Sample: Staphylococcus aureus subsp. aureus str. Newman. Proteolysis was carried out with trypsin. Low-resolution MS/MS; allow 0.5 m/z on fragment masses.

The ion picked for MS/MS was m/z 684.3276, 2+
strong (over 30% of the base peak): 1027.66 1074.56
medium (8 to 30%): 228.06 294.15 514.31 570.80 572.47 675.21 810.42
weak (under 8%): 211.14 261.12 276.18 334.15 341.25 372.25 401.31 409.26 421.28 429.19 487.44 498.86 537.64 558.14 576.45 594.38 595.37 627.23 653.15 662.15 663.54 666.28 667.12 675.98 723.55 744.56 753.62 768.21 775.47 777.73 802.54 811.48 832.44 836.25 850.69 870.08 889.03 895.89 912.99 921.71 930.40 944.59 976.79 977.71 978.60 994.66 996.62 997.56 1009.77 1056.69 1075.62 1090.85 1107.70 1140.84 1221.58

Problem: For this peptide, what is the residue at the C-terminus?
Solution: It is lysine (K).

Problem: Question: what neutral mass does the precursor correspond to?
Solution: Taking the proton mass 1.00728 off the m/z and then multiplying by 2 gives 1366.641 Da.

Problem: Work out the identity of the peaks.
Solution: 294.15 = y2+ +FK, 409.26 = y3+ +D, 594.38 = y5+ +GK, 723.55 = y6+ +E, 810.42 = y7+ +S, 996.62 = y9+ +GE, 498.86 = y9++, 572.47 = y10++ +F, 372.25 = b3+ +(pyro)-QLF, 429.19 = b4+ +G, 1074.56 = b10+, 1221.58 = b11+ +F, 276.18 = y2-H2O+, 576.45 = y5-H2O+, 627.23 = b6-H2O+, 675.21 = parent-H2O++, 595.37 = y5+ M+1, 811.48 = y7+ M+1, 997.56 = y9+ M+1, 1075.62 = b10+ M+1

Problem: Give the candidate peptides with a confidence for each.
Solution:
1. (pyro)-QLFGESEGKDFK: 0.99

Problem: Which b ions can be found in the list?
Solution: b3, b4, b10 and b11.

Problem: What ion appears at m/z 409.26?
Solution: What appears at m/z 409.26 is y3+, namely the last 3 residues (DFK), charge 1+.

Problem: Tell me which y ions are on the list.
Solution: y2, y3, y5, y6, y7, y9 and y10.

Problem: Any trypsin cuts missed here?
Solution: Yes; the enzyme missed 1, after K9.